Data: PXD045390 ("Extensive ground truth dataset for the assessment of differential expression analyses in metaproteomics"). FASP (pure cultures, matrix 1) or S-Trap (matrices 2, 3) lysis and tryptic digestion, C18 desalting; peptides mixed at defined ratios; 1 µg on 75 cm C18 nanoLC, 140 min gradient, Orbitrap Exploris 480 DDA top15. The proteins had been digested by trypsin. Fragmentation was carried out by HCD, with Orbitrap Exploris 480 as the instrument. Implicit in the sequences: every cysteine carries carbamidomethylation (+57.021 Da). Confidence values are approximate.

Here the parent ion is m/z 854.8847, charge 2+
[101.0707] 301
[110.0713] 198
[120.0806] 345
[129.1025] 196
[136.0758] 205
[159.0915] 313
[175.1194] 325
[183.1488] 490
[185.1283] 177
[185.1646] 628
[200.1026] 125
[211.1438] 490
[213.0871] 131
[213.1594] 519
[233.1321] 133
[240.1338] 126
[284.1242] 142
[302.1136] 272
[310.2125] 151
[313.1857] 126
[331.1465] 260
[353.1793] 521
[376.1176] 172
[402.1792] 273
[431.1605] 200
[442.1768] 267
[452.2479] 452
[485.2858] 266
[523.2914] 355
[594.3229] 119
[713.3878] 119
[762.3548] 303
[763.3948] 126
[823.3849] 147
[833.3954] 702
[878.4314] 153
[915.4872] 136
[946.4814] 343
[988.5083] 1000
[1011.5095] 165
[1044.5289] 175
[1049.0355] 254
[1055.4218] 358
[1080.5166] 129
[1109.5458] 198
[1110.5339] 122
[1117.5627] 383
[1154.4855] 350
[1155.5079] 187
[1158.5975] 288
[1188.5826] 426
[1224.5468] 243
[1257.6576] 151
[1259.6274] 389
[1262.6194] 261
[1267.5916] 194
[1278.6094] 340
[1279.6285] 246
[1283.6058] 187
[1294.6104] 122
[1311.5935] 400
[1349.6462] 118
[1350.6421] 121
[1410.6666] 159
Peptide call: FFM(ox)IVDDDDFVSSR
Confidence: 90%
Mods: oxidation on M3
Mass error: +5.7 ppm
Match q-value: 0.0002
Fragment assignments:
120.0806 F immonium
175.1194 y1
442.1768 b3
1055.4218 y9
1154.4855 y10
1267.5916 y11